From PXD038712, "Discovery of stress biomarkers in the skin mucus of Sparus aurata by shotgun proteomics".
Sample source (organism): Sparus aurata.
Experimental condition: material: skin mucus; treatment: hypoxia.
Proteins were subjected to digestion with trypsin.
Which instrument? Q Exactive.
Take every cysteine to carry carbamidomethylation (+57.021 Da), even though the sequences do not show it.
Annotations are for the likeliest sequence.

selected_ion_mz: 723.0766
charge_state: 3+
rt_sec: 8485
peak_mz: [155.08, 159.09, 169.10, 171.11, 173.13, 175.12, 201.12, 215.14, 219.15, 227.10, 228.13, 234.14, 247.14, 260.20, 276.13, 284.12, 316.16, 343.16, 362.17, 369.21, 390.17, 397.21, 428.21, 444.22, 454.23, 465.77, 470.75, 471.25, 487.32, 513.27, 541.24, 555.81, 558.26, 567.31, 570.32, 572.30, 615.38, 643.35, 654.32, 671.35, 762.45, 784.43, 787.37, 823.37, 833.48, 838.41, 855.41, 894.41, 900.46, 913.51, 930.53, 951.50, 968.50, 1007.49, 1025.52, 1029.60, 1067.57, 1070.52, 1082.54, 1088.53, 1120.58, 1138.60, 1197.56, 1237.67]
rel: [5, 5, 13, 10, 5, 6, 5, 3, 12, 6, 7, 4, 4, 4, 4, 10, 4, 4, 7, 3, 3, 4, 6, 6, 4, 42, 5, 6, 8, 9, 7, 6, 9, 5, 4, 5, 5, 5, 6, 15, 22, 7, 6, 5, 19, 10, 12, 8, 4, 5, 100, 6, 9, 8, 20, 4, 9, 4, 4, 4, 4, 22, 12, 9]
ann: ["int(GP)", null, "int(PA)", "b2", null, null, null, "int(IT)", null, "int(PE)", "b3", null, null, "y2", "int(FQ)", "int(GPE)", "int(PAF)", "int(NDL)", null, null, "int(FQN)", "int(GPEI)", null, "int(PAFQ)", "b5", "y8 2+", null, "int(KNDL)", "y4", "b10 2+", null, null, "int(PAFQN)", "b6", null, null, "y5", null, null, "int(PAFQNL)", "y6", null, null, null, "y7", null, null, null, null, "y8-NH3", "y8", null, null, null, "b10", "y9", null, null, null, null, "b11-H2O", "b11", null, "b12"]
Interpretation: AVGPEITKNDLVPAFQNLLK
Reliability: 0.99
Modifications: none
Elemental formula: C99H163N25O29
Theoretical neutral mass: 2166.2049 Da
Share of listed intensity explained: 66%
Cleavages seen: 12 of 19
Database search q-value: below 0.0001
From protein: Protein phosphatase 2, regulatory subunit A, beta b (PPP2R1B, A0A671WF64)
Order not shown by the fragments: A1-V2, P4-E5, T7-D10, N17-L18, L19-K20